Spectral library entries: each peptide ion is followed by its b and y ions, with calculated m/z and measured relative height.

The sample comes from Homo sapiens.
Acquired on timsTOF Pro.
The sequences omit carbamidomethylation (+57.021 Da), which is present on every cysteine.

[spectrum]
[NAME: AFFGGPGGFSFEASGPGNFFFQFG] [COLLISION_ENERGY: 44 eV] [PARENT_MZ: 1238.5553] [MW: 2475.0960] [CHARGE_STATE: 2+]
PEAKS
351.166,1.000 [y3]
634.298,0.520 [b7]
645.303,0.552 [y5]
963.436,0.648 [y8]
1201.531,0.632 [b12]

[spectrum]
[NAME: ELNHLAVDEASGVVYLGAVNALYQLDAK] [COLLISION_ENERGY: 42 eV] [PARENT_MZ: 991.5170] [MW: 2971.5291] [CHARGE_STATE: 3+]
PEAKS
333.177,0.805 [y3]
446.261,0.447 [y4]
494.236,0.352 [b4]
546.770,0.931 [b10 2+]
567.811,0.447 [y10 2+]
574.320,0.377 [y5]
590.286,0.692 [b11 2+]
607.320,0.623 [b5]
618.796,0.799 [b12 2+]
668.331,1.000 [b13 2+]
678.357,0.805 [b6]
688.383,0.560 [y13 2+]
717.865,0.623 [b14 2+]
737.383,0.868 [y6]
769.914,0.635 [y14 2+]
777.425,0.528 [b7]
799.396,0.673 [b15 2+]
819.448,0.648 [y15 2+]
850.467,0.251 [y7]
855.938,0.409 [b16 2+]
884.449,0.780 [b17 2+]
892.452,0.535 [b8]
919.968,0.812 [b18 2+]
921.504,0.271 [y8]
1021.495,0.189 [b9]
1035.547,0.415 [y9]
1062.042,0.465 [b21 2+]
1092.532,0.377 [b10]
1134.615,0.516 [y10]
1179.564,0.164 [b11]
1200.116,0.528 [b23 2+]
1205.652,0.220 [y11]
1236.585,0.522 [b12]
1262.674,0.434 [y12]
1335.654,0.057 [b13]
1434.722,0.333 [b14]

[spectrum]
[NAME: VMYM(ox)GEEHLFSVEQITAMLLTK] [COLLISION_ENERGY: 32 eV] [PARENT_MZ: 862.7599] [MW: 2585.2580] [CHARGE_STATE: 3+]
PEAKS
361.245,0.593 [y3]
474.329,0.339 [y4]
509.802,0.820 [y9 2+]
541.215,0.735 [b4]
553.736,0.582 [b9 2+]
574.323,0.228 [y10 2+]
605.369,0.418 [y5]
627.270,0.497 [b10 2+]
667.373,0.349 [y12 2+]
670.786,0.899 [b11 2+]
676.406,0.492 [y6]
720.320,0.466 [b12 2+]
727.279,0.481 [b6]
777.454,1.000 [y7]
784.842,0.407 [b13 2+]
848.871,0.545 [b14 2+]
890.538,0.323 [y8]
905.413,0.714 [b15 2+]
930.500,0.561 [y16 2+]
1018.597,0.286 [y9]
1023.532,0.413 [y18 2+]
1056.976,0.439 [b18 2+]
1097.050,0.392 [y19 2+]
1147.639,0.111 [y10]
1170.060,0.450 [b20 2+]
1178.582,0.381 [y20 2+]
1253.533,0.413 [b10]
1333.740,0.392 [y12]
1340.565,0.201 [b11]

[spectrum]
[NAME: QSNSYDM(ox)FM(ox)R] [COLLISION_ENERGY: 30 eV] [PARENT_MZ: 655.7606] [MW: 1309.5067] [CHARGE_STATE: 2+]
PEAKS
322.154,0.838 [y2]
330.141,0.771 [b3]
417.173,0.810 [b4]
469.223,0.810 [y3]
616.258,0.476 [y4]
731.285,0.248 [y5]
894.348,0.714 [y6]
981.380,0.552 [y7]
989.367,0.562 [b8]
1095.423,1.000 [y8]
1182.455,0.343 [y9]

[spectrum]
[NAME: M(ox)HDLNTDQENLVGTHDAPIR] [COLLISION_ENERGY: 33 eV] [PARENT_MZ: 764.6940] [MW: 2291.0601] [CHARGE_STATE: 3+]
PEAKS
257.110,0.220 [b4 2+]
285.102,0.291 [b2]
354.693,0.480 [y6 2+]
385.256,0.207 [y3]
400.129,0.232 [b3]
422.169,0.455 [b7 2+]
433.728,0.350 [y8 2+]
456.293,0.508 [y4]
483.262,0.489 [y9 2+]
486.198,0.325 [b8 2+]
513.213,0.443 [b4]
539.804,0.359 [y10 2+]
550.719,0.279 [b9 2+]
571.320,0.378 [y5]
596.825,0.034 [y11 2+]
607.741,0.499 [b10 2+]
627.255,0.582 [b5]
661.347,0.300 [y12 2+]
664.283,0.306 [b11 2+]
708.379,0.341 [y6]
725.376,0.232 [y13 2+]
728.303,0.257 [b6]
742.328,0.068 [b13 2+]
782.889,0.393 [y14 2+]
792.852,0.418 [b14 2+]
809.426,0.217 [y7]
833.413,0.424 [y15 2+]
843.330,0.300 [b7]
866.448,1.000 [y8]
890.435,0.285 [y16 2+]
918.894,0.164 [b16 2+]
946.977,0.217 [y17 2+]
965.516,0.721 [y9]
971.389,0.139 [b8]
1004.490,0.526 [y18 2+]
1059.481,0.214 [b19 2+]
1073.020,0.167 [y19 2+]
1078.600,0.164 [y10]
1100.431,0.059 [b9]
1192.643,0.254 [y11]
1214.474,0.133 [b10]
1321.686,0.260 [y12]
1327.558,0.288 [b11]

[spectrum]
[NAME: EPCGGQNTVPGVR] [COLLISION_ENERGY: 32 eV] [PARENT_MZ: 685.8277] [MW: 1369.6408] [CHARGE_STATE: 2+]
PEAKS
331.209,0.426 [y3]
387.133,0.255 [b3]
428.262,1.000 [y4]
501.176,0.398 [b5]
527.330,0.296 [y5]
628.378,0.426 [y6]
629.235,0.356 [b6]
742.421,0.375 [y7]
844.325,0.120 [b8]
870.479,0.310 [y8]
927.501,0.278 [y9]
943.394,0.426 [b9]
984.522,0.403 [y10]
1144.553,0.264 [y11]

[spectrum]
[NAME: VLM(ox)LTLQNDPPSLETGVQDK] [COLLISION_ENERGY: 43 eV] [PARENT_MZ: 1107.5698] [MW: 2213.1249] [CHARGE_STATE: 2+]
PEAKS
390.198,0.205 [y3]
546.288,1.000 [y5]
647.336,0.386 [y6]
776.378,0.212 [y7]
815.470,0.689 [b7]
889.463,0.727 [y8]
929.512,0.439 [b8]
1044.539,0.538 [b9]
1073.547,0.151 [y10]
1170.600,0.311 [y11]

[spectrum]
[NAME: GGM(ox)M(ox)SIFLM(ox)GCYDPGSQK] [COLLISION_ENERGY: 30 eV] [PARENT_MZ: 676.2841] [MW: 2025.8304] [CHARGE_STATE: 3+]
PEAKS
419.225,0.555 [y4]
609.237,0.910 [b6]
883.383,1.000 [y15 2+]
956.901,0.819 [y16 2+]

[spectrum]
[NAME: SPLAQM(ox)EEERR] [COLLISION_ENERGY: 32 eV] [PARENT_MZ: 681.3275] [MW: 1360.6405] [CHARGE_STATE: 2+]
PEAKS
331.220,1.000 [y2]
369.213,0.629 [b4]
460.263,0.750 [y3]
497.272,0.639 [b5]
589.305,0.879 [y4]
1031.435,0.370 [b9]

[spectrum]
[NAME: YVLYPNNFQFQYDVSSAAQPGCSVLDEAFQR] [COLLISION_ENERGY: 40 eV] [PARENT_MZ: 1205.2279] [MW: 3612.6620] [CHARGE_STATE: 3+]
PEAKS
303.178,0.694 [y2]
376.223,0.640 [b3]
539.286,0.658 [b4]
650.326,0.622 [y5]
689.825,1.000 [y12 2+]
753.854,0.459 [y13 2+]
765.353,0.595 [y6]
789.372,0.784 [y14 2+]
864.425,0.514 [b7]
878.437,0.487 [y7]
1378.642,0.658 [y12]
1506.701,0.469 [y13]

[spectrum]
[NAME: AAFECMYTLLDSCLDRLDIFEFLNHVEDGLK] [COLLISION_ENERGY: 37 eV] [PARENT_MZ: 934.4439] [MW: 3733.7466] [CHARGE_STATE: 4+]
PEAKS
290.150,1.000 [b3]
419.193,0.552 [b4]
579.223,0.436 [b5]
650.830,0.638 [y11 2+]
710.264,0.411 [b6]
780.906,0.718 [y13 2+]
873.327,0.264 [b7]
911.458,0.509 [y8]

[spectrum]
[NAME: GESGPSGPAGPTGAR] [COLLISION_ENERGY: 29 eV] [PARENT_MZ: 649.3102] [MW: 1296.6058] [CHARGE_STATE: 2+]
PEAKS
274.103,0.276 [b3]
303.178,0.651 [y3]
331.125,0.318 [b4]
404.225,0.242 [y4]
428.178,0.527 [b5]
501.278,0.639 [y5]
515.210,0.170 [b6]
558.299,0.624 [y6]
572.231,0.479 [b7]
629.337,0.109 [y7]
669.284,0.146 [b8]
726.389,1.000 [y8]
740.321,0.336 [b9]
783.411,0.573 [y9]
797.342,0.300 [b10]
870.443,0.364 [y10]
894.395,0.276 [b11]
967.496,0.306 [y11]
995.443,0.179 [b12]
1024.517,0.203 [y12]
1111.549,0.297 [y13]
1123.501,0.170 [b14]

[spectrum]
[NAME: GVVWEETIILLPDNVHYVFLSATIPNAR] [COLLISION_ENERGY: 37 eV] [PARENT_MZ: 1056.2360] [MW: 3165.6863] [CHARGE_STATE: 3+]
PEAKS
457.252,0.667 [y4]
571.287,0.252 [b5]
671.383,0.561 [y6]
700.330,0.512 [b6]
801.378,0.943 [b7]
914.462,1.000 [b8]
957.497,0.846 [y17 2+]
1014.039,0.943 [y18 2+]
1027.546,0.187 [b9]
1070.581,0.626 [y19 2+]
1089.605,0.244 [y10]
1127.123,0.886 [y20 2+]
1140.630,0.569 [b10]
1234.189,0.561 [y22 2+]
1253.714,0.935 [b11]